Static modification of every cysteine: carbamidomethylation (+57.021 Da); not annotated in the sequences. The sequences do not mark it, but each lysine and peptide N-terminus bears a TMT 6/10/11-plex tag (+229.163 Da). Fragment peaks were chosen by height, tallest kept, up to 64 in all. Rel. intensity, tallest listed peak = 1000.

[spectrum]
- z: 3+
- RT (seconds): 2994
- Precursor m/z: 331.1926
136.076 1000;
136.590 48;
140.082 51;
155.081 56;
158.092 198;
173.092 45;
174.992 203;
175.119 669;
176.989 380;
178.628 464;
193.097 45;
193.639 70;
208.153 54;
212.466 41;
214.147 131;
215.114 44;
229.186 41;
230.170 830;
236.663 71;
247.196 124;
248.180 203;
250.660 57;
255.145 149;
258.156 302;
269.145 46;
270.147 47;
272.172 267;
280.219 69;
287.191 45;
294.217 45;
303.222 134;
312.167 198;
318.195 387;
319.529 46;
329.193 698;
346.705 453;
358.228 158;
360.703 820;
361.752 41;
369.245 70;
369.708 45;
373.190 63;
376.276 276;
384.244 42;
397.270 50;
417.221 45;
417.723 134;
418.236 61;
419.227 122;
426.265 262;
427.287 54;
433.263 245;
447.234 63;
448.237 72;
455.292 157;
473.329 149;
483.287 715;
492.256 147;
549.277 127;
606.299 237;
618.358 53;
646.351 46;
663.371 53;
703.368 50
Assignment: RGGYGPR
Estimated confidence: almost certain
Lower-ranked matches: n/a
PTMs: only the fixed ones; Calculated monoisotopic mass: 990.5562 Da; Mass error: -0.2 ppm; Intensity explained: 55%; Organism: Homo sapiens; Stretches of unproven order: none
Matched peaks: 175.119 y1; 272.172 y2; 136.590 y2++; 329.193 y3; 492.256 y4; 549.277 y5; 606.299 y6; 193.639 b1++; 250.660 b3++; 663.371 b4; 360.703 b5++; 158.092 y1-NH3; 255.145 y2-NH3; 312.167 y3-NH3; 426.265 b2-NH3; 483.287 b3-NH3; 646.351 b4-NH3; 703.368 b5-NH3; 155.081 internal-GP; 136.076 imm(Y); 230.170 intact tag

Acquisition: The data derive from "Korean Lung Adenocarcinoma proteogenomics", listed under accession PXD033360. The sample was taken from Homo sapiens. Sample details: material: lung tissue; clinical group: never-smoker lung adenocarcinoma without EGFR or ALK alteration; extract: tryptic peptides, high-pH reversed-phase fraction, global proteome; fraction: 6. The digestion used trypsin. Recorded with HCD fragmentation (instrument: Q Exactive).